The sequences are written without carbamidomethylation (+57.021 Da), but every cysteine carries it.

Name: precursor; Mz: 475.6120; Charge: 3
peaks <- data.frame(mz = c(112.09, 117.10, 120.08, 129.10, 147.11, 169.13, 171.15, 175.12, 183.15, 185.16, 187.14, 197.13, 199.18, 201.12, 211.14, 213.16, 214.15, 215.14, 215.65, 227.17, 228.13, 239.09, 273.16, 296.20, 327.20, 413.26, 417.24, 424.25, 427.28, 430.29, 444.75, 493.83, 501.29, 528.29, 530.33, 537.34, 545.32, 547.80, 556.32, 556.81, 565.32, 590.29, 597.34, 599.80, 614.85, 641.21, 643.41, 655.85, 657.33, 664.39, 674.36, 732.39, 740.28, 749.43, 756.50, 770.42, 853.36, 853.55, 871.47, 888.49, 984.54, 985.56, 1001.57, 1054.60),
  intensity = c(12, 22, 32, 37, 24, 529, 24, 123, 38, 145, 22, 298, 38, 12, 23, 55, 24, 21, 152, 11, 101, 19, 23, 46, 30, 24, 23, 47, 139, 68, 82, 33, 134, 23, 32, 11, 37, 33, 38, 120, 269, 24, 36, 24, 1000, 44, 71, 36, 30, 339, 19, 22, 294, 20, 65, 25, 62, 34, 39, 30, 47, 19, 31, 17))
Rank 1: PVVQITLQ(deam)DVRR - high, 99%
Theoretical neutral mass: 1423.8147 Da | Precursor error: -0.4 ppm | Cleavages seen: 9 of 11
Peak annotations:
112.09 → immonium R-NH3
169.13 → a2
175.12 → y1
187.14 → int. IT-CO
197.13 → b2
215.14 → int. IT
215.65 → y3++
228.13 → int. VQ
273.16 → y4++
296.20 → b3
327.20 → int. VVQ
413.26 → y3-NH3
424.25 → b4
430.29 → y3
444.75 → y7++
501.29 → y8++
528.29 → y4-NH3
537.34 → b5
545.32 → y4
556.81 → y9-NH3++
565.32 → y9++
614.85 → y10++
657.33 → y5-NH3
664.39 → y11++
674.36 → y5
770.42 → y6-NH3
888.49 → y7
984.54 → y8-NH3
1001.57 → y8

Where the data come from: Taxon: Homo sapiens. Protein digestion was performed with trypsin. Ion dissociation was performed by HCD.